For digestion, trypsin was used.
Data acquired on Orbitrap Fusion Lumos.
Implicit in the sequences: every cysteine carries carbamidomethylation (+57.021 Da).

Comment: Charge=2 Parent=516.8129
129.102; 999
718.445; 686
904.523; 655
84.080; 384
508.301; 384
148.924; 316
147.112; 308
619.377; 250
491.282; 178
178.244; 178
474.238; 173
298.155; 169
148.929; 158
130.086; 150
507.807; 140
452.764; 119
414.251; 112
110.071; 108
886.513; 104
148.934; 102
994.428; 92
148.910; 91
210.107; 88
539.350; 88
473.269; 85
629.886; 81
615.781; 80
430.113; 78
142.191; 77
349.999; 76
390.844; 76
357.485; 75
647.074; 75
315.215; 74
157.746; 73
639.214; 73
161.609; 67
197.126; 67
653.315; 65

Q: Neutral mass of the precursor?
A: The calculation (m/z − 1.00728) × 2 returns 1031.611 Da.

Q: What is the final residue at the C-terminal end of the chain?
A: Lysine, written K.

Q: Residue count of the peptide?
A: It contains 9 residues.

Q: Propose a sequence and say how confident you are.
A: KWVKSGTVK
Certainty: 0.99

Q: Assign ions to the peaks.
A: y1 = 147.112; y5 = 491.282; y6 = 619.377; y7 = 718.445; y8 = 904.523; y8^2+ = 452.764; b3 = 414.251; b8 = 886.513; y1-18 = 129.102; y1-17 = 130.086; y5-18 = 473.269; b2-17 = 298.155; precursor-18^2+ = 507.807; precursor-17^2+ = 508.301; Imm-K-17 = 84.080

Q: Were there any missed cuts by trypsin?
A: 2 in total, after K1 and K4.

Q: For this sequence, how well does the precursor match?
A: Expected m/z 516.8137; deviation -1.5 ppm.